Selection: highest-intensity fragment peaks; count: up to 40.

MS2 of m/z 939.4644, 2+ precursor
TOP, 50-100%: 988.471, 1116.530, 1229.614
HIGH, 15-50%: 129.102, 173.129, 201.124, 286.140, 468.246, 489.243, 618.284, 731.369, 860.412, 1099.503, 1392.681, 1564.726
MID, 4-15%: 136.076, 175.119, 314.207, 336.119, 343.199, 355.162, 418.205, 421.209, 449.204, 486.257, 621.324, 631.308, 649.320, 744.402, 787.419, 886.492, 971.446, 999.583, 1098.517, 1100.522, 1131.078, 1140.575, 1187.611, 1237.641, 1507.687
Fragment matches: 136.076 (imm Y), 173.129 (a2), 175.119 (y1), 201.124 (b2), 286.140 (internal-LGD), 314.207 (b3), 336.119 (internal-GDY), 418.205 (y3), 449.204 (internal-LGDY), 468.246 (b5-H2O), 486.257 (b5), 489.243 (y4), 618.284 (y5), 621.324 (a6), 631.308 (b6-H2O), 649.320 (b6), 731.369 (y6), 860.412 (y7), 971.446 (y8-NH3), 988.471 (y8), 1098.517 (y9-H2O), 1099.503 (y9-NH3), 1116.530 (y9), 1229.614 (y10), 1392.681 (y11), 1564.726 (y13)
What it could be:
1. SLLGDYLQQEIEANER (0.99)
PTMs: none; Elemental formula: C80H128N22O30; Theoretical neutral mass: 1876.9167 Da; Matched intensity: 84%; Backbone bonds with an ion: 12 of 15; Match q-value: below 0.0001; Protein: Galactose-1-phosphate uridylyltransferase (Celly_2360, F0RGX4); Protein's organism: Cellulophaga lytica; Precursor neutral mass: 1876.914 Da; Order not fixed by the main ion series: S1-L2, G4-D5, N14-E15

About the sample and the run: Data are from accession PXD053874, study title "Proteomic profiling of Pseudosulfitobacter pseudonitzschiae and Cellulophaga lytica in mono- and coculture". The study covers Cellulophaga lytica and Pseudosulfitobacter pseudonitzschiae. Recorded for this sample: material: cells from agar colonies; medium: RMAR agar (1.2% agar). Proteins were subjected to digestion with trypsin. Spectra from Orbitrap Exploris 480, fragmentation method HCD.